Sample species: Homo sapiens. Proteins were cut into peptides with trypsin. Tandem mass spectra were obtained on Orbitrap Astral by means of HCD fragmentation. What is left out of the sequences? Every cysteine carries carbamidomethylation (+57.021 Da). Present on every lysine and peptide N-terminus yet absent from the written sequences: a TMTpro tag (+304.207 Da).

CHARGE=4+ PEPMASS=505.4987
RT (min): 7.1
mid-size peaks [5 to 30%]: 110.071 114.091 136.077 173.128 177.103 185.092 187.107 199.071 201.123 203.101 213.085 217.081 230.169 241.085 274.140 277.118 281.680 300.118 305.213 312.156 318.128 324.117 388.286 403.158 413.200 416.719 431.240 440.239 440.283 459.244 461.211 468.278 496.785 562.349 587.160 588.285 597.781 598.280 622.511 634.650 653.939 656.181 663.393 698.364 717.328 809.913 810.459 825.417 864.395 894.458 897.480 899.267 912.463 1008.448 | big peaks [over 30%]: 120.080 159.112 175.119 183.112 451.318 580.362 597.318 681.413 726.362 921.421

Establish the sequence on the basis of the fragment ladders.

For the precursor at m/z 505.4987 in charge state 4+, the neutral mass is 2017.966 Da.

The y ladder begins at 19.018 (water plus a proton) and is read from the C-terminus:
y1 175.119: +156.101 = R
y3 459.244: +284.125 = a gap consistent with F + H
y4 588.285: +129.041 = E
y5 717.328: +129.043 = E
y6 864.395: +147.067 = F
y7 921.421: +57.026 = G
y8 1008.448: +87.027 = S
Taking the last y ion from MH+ leaves 1010.52 = a gap that this step does not resolve

b series, N-terminal residue first, counted from a proton (1.007):
b1 468.278: +467.271 = Y with the terminal +304.21
b2 597.318: +129.040 = E
b3 726.362: +129.044 = E
b4 825.417: +99.055 = V
b5 912.463: +87.046 = S

From b 912.463, y 1008.448 and the neutral mass: 99.07 = V

Sequence with mass gaps: YEEVSVSGFEE<284.125>R.

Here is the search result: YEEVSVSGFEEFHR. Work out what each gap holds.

- FH: calculated 284.127, observed 284.125
Peptide mass: 2017.971 Da (calculated).

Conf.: 0.99
Assigned peaks:
* 110.071 = imm. H
* 120.080 = imm. F
* 136.077 = imm. Y
* 175.119 = y1
* 274.140 = SVS internal
* 305.213 = cleaved tag
* 440.283 = a1
* 459.244 = y3
* 461.211 = y7++
* 468.278 = b1
* 588.285 = y4
* 597.318 = b2
* 597.781 = y10++
* 598.280 = y10++ 13C
* 698.364 = a3
* 717.328 = y5
* 726.362 = b3
* 825.417 = b4
* 864.395 = y6
* 894.458 = b5-H2O
* 912.463 = b5
* 921.421 = y7
* 1008.448 = y8